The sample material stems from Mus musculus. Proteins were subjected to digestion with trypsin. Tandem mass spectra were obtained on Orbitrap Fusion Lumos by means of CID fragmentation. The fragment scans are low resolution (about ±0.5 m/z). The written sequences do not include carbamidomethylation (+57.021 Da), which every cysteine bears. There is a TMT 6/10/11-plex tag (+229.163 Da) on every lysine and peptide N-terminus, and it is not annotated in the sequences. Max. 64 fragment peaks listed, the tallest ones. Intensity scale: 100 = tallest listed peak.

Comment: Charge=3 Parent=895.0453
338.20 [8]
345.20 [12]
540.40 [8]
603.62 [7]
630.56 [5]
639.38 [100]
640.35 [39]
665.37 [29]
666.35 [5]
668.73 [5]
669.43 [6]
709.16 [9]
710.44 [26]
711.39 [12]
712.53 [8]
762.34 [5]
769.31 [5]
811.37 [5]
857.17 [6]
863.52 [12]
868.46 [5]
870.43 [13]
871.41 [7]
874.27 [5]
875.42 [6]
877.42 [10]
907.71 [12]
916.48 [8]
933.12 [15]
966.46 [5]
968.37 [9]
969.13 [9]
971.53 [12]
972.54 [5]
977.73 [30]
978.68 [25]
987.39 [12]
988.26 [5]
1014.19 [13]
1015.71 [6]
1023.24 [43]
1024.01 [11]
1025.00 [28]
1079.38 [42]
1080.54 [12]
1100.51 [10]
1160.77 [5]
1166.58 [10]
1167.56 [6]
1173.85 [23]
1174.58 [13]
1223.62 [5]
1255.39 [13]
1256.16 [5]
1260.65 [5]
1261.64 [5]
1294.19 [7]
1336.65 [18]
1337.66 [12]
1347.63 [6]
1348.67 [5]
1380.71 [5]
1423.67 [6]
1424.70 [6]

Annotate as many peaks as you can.
338.20 y2; 639.38 y5; 710.44 y6; 870.43 y7; 971.53 y8; 1100.51 y9; 1260.65 y10; 1347.63 y11; 762.34 b4; 916.48 b6; 1079.38 b7; 540.40 b7++; 1166.58 b8; 1223.62 b9; 1336.65 b10; 1423.67 b11; 907.71 b14++; 987.39 b15++; 1023.24 b16++; 1173.85 b19++; 1255.39 b20++; 875.42 y15-H2O++; 1014.19 b16-H2O++; 665.37 b3 or y11-H2O++; 640.35 y5 13C; 711.39 y6 13C; 871.41 y7 13C; 972.54 y8 13C; 1080.54 b7 13C; 1167.56 b8 13C; 1337.66 b10 13C; 1348.67 y11 13C; 1424.70 b11 13C

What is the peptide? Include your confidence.
- CDCPPGYSGLSCETCAPGFYR (99%)

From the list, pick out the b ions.
b4, b6, b7, b8, b9, b10, b11, b14, b15, b16, b19 and b20.

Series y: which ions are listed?
y2, y5, y6, y7, y8, y9, y10 and y11.

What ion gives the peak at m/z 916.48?
The ion b6 gives the peak at m/z 916.48; it corresponds to the first 6 residues (CDCPPG), charge 1+.

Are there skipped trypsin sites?
No, none.